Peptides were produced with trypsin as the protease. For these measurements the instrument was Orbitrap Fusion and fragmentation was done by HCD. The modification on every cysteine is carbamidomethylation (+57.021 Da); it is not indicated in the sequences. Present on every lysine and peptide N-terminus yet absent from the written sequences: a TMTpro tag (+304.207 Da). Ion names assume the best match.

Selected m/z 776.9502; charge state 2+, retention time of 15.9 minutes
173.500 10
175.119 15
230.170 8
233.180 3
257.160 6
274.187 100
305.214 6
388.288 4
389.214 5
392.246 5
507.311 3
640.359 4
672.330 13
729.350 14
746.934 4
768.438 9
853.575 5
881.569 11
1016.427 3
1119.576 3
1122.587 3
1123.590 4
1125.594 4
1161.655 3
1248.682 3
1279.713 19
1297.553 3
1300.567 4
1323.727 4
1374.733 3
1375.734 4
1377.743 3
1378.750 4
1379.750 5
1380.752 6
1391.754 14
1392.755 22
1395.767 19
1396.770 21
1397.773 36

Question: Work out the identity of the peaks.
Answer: {"175.12": "y1 +R", "274.19": "y2 +V", "389.21": "y3 +D", "672.33": "y6 +PGE", "1161.66": "y8 +GK", "392.25": "b1 +S", "881.57": "b3 +GK", "1279.71": "b7", "640.36": "b7^2", "257.16": "y2-NH3", "853.58": "a3", "768.44": "prec-NH3^2", "305.21": "cleaved tag"}

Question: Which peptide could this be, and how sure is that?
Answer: SGKPGEDVR
Probability correct: 95%

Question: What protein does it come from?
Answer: Succinyl-CoA:3-ketoacid coenzyme A transferase 1, mitochondrial (Oxct1, B2GV06), residues 294 to 302.